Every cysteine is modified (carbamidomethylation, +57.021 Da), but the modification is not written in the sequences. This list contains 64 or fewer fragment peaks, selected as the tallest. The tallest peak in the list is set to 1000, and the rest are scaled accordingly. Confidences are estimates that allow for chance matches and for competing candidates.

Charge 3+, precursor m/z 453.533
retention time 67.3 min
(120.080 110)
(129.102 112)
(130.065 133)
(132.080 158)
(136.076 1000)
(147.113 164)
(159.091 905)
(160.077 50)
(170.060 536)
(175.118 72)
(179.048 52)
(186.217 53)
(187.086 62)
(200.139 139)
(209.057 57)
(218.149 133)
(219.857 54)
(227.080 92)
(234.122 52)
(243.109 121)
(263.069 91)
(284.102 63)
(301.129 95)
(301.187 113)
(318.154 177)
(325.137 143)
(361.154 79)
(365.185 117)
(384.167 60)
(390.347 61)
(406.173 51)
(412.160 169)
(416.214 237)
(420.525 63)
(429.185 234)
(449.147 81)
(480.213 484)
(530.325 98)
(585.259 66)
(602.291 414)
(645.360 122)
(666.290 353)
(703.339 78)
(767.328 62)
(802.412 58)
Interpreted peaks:
m/z 129.102: y(1)-H2O+
m/z 136.076: imm(Y)
m/z 147.113: y(1)+
m/z 159.091: imm(W)
m/z 200.139: y(2)-H2O+
m/z 218.149: y(2)+
m/z 243.109: int(GGQ)
m/z 263.069: int(DM(ox))
m/z 301.129: b(3)+
m/z 301.187: y(3)-CH4SO+
m/z 325.137: y(5)-NH3++
m/z 365.185: y(3)+
m/z 406.173: int(GGQY)
m/z 412.160: b(4)-NH3+
m/z 416.214: y(4)-CH4SO+
m/z 429.185: b(4)+
m/z 449.147: int(WDM(ox))
m/z 480.213: y(4)+
m/z 602.291: y(5)-CH4SO+
m/z 666.290: y(5)+
m/z 703.339: y(6)-CH4SO+
Proposed sequence: WGGQYTWDM(ox)AK [confident]
Modified residues: oxidation on M9
Formula: C62H83N15O18S
Calculated mass: 1357.5761 Da
Intensity explained: 69%
Cleavages seen: 7 of 10
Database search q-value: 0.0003
Taxon: Homo sapiens
Residues whose order the peaks leave open: W1-G3, Y5-T6

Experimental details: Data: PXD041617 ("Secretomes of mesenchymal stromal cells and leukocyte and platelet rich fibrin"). The sample was sourced from Homo sapiens. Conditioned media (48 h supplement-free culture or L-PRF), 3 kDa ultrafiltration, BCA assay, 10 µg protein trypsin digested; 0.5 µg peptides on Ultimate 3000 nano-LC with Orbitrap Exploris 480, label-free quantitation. Sample details: material: L-PRF conditioned medium; extract: conditioned medium, 3 kDa ultrafiltration. Protease for the digest: trypsin. Fragmentation technique: HCD.